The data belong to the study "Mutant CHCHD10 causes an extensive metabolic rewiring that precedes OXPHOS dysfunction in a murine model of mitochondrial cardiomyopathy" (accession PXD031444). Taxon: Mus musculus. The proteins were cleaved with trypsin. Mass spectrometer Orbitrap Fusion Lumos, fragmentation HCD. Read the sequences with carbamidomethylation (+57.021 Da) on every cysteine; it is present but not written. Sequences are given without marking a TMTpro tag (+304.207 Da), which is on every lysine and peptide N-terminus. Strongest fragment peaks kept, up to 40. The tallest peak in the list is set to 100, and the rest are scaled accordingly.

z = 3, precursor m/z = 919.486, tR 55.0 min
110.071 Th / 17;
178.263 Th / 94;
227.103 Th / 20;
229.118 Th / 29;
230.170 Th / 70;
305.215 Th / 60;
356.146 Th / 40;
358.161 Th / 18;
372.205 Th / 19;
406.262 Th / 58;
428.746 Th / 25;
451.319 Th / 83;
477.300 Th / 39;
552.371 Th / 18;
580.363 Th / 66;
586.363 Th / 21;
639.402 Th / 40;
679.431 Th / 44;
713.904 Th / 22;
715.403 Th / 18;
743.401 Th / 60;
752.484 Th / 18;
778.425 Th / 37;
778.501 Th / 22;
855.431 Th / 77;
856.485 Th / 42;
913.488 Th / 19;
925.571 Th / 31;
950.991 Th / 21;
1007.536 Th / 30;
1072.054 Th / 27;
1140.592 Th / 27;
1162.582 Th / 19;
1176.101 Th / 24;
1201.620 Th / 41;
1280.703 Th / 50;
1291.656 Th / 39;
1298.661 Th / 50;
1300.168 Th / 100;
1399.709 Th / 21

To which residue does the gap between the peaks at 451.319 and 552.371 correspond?
Gap of 101.052 observed, consistent with residue mass 101.048 for threonine (T).

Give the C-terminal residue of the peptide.
The residue is lysine (K).

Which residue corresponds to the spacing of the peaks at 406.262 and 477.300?
The interval measures 71.038 and matches alanine (A), residue mass 71.037.

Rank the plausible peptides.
{"TAHEIMVDEERQNFLSTK": "90%"}

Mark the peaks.
451.319 [y1], 552.371 [y2], 639.402 [y3], 752.484 [y4], 713.904 [y9^2+], 778.425 [y10^2+], 950.991 [y13^2+], 1007.536 [y14^2+], 1072.054 [y15^2+], 1140.592 [y16^2+], 1176.101 [y17^2+], 406.262 [b1], 477.300 [b2], 743.401 [b4], 372.205 [b4^2+], 856.485 [b5], 428.746 [b5^2+], 1201.620 [b8], 586.363 [a3], 715.403 [a4], 913.488 [prec-18^3+], 110.071 [H immonium], 305.215 [intact tag]